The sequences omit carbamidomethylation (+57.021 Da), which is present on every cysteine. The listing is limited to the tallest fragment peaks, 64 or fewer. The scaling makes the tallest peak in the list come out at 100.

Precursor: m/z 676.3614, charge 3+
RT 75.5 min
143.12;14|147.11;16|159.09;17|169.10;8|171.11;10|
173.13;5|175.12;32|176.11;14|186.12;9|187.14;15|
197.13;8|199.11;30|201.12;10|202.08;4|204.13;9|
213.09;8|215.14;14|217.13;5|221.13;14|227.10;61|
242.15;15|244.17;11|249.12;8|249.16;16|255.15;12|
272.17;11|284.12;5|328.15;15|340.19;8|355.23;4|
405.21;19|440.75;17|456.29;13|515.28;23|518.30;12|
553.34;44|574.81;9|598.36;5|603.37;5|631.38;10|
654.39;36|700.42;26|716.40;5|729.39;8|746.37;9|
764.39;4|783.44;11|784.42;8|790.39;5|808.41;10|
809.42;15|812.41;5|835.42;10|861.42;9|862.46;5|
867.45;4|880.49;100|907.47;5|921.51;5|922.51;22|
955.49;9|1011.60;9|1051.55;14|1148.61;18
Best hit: YLQLLSNESVPETPALPR, 0.90
Elemental formula: C91H147N23O29; Theoretical neutral mass: 2026.0735 Da; Bonds covered: 10 of 17; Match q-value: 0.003; From protein: Dihydropyrimidine dehydrogenase [NADP(+)] (DPMN_064055, A0A9D4CCY5); Species: Dreissena polymorpha; Neutral mass: 2026.062 Da; Order not shown by the fragments: Y1-Q3, S6-V10, A15-L16
Identified fragments: 880.49 (y8), 553.34 (y5), 654.39 (y6), 175.12 (y1), 405.21 (b3), 440.75 (y8++), 249.16 (a2), 328.15 (internal PET), 456.29 (y4), 518.30 (b4), 255.15 (y2-NH3), 272.17 (y2), 783.44 (y7), 631.38 (b5), 867.45 (y16-NH3++), 355.23 (internal LQL)

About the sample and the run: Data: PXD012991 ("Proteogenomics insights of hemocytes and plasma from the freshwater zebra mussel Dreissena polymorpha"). Sampled organism(s): Dreissena polymorpha. Peptides were generated by digestion with trypsin. Which instrument? Q Exactive.